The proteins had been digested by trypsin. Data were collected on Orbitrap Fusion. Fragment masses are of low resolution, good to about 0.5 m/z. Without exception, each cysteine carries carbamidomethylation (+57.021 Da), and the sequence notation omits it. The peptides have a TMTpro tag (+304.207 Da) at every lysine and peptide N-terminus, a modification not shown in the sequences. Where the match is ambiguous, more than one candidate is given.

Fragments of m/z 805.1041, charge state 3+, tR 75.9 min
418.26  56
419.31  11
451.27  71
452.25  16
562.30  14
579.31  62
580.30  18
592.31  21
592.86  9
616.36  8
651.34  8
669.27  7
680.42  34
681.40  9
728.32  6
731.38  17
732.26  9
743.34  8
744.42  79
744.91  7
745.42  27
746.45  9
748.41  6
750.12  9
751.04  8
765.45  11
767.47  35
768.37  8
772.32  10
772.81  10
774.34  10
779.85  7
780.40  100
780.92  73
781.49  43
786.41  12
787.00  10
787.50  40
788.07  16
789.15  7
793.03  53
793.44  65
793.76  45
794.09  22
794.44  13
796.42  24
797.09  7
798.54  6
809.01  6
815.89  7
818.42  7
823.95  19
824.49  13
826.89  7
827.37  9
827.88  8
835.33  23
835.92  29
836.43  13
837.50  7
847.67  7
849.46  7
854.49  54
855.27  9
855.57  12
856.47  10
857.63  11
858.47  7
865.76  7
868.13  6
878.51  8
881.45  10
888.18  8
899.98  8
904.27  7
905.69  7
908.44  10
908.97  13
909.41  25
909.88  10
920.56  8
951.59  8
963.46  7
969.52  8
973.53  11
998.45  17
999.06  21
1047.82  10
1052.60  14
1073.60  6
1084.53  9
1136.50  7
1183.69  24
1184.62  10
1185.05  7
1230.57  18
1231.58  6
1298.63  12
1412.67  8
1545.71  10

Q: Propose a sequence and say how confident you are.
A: LPTQPQDVDNFSSTQK
Confidence: near certain, 99%

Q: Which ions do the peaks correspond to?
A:
b1: 418.26
b1 isotope: 419.31
y1: 451.27
y1 isotope: 452.25
y2-NH3: 562.30
y2: 579.31
y2 isotope: 580.30
b8++: 592.31
b3: 616.36
y3: 680.42
y3 isotope: 681.40
b4: 744.42
y4: 767.47
y4 isotope: 768.37
b11++: 780.40
y11++: 787.00
b12++: 823.95
y12++: 835.92
y5: 854.49
b14-H2O++: 908.97
b6-H2O: 951.59
b6: 969.52
y15++: 998.45
b7: 1084.53
b8: 1183.69
b8 isotope: 1184.62
y8: 1230.57
y8 isotope: 1231.58
b9: 1298.63
b10: 1412.67